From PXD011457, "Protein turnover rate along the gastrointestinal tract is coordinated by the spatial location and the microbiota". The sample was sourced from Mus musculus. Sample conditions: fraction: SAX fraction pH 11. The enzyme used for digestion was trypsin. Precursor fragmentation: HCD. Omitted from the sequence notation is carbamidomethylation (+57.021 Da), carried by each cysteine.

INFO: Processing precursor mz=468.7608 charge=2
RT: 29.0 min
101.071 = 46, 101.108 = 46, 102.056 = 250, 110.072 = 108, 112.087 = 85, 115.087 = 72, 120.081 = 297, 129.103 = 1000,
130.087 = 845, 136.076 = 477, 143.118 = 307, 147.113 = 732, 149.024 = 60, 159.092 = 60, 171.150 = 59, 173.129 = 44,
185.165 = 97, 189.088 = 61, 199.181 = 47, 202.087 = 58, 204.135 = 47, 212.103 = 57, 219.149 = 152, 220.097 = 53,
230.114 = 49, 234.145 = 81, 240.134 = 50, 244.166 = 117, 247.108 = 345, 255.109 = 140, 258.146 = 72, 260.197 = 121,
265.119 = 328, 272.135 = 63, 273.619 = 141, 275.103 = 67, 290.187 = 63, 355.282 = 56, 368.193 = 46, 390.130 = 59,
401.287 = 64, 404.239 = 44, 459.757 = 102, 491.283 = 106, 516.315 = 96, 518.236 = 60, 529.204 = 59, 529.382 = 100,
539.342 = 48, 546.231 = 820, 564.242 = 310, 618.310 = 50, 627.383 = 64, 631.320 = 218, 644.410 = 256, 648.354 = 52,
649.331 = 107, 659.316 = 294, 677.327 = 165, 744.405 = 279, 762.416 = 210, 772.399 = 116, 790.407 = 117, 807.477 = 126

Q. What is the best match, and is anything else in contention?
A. EYDRLLK (confidence 99%)

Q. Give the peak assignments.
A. y1 147.113, y2 260.197, y4 529.382, y5 644.410, y6 807.477, y6++ 404.239, b4 564.242, b5 677.327, b6 790.407, y1-H2O 129.103, y1-NH3 130.087, y5-NH3 627.383, b2-H2O 275.103, b3-H2O 390.130, b4-H2O 546.231, b4-H2O++ 273.619, b5-H2O 659.316, b6-H2O 772.399, a1 102.056, a2 265.119, a5 649.331, a6 762.416, prec-H2O++ 459.757, int. DR 272.135, imm. K 101.108, imm. R-NH3 112.087, imm. Y 136.076

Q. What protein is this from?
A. B-cell receptor-associated protein 29 (Bcap29, Q61334), residues 217 to 223.